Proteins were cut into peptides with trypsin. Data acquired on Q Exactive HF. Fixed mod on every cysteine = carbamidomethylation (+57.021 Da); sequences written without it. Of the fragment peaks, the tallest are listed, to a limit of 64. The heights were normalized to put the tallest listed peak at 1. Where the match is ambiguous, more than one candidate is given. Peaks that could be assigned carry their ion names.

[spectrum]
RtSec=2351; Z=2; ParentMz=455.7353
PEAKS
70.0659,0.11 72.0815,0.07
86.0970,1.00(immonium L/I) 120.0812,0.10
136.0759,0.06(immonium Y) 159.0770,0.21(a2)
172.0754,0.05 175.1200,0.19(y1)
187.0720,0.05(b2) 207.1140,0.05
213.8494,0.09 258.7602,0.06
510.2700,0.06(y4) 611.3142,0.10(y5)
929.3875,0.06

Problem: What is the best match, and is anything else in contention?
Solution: DAITTAYR
Confidence: 99%

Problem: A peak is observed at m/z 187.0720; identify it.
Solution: Peak at m/z 187.0720, assigned b2: the first 2 residues (DA), charge 1+.